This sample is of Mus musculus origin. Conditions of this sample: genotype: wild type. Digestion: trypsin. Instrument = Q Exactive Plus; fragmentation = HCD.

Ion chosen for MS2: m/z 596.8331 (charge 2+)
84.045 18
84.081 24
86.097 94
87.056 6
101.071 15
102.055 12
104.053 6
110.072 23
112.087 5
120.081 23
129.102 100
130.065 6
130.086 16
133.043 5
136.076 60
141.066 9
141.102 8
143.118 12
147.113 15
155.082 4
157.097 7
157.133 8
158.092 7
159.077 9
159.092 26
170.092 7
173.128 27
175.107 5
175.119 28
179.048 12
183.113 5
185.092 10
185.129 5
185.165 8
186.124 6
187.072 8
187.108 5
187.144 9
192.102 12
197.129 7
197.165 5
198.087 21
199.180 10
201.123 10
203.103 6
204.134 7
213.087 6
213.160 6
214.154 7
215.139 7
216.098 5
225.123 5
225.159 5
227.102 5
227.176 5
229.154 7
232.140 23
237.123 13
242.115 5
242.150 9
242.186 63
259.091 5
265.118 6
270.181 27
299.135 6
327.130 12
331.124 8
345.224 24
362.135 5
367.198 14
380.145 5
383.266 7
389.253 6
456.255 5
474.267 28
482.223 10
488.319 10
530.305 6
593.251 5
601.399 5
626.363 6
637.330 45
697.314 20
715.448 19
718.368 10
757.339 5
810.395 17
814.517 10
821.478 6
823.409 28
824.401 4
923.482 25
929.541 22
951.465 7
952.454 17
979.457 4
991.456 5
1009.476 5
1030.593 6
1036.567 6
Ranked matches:
* [Carbamidomethyl]-VLLLSQDYGK (confidence 0.90)
Elemental formula: C54H89N13O17 | Calculated mass: 1191.6499 Da | Precursor error: +1.4 ppm | Bonds covered: 8 of 9 | Organism: Mus musculus
Fragment assignments: 147.113 = y1 +K; 204.134 = y2 +G; 367.198 = y3 +Y; 482.223 = y4 +D; 697.314 = y6 +SQ; 810.395 = y7 +L; 923.482 = y8 +L; 1036.567 = y9 +L; 157.097 = b1 +[Carbamidomethyl]-V; 270.181 = b2 +L; 383.266 = b3 +L; 130.086 = y1-NH3; 186.124 = y2-H2O; 187.108 = y2-NH3; 593.251 = y5-NH3; 129.102 = a1; 242.186 = a2; 331.124 = int. SQD; 84.045 = imm. Q-NH3; 84.081 = imm. K-NH3; 86.097 = imm. L/I; 101.071 = imm. Q; 136.076 = imm. Y